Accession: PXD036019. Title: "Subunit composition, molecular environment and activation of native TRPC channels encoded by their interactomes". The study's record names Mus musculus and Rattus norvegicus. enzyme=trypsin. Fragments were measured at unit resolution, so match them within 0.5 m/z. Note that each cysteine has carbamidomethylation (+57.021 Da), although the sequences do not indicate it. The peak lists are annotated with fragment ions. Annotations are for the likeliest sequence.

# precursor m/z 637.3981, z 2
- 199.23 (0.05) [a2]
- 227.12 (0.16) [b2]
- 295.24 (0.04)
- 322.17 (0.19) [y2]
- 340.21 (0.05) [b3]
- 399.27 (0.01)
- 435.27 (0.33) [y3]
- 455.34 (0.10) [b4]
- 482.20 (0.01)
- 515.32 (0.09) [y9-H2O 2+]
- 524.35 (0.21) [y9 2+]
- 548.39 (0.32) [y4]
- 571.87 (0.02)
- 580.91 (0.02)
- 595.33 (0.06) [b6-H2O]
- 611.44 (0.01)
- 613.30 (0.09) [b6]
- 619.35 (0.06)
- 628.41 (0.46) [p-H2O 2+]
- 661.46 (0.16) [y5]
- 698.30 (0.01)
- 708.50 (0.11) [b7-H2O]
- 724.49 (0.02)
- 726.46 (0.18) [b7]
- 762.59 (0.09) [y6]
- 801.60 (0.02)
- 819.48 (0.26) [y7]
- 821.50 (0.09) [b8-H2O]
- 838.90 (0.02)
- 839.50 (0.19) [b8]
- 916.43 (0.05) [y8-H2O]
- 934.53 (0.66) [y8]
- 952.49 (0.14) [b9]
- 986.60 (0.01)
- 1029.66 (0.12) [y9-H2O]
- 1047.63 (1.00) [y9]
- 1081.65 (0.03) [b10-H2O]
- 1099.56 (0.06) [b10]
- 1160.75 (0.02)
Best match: ILIDGTLIIFR (99%)
Elemental formula: C61H104N14O15; Matched intensity: 95%; Backbone bonds with an ion: 9 of 10; Precursor neutral mass: 1272.782 Da; Residues whose order the peaks leave open: none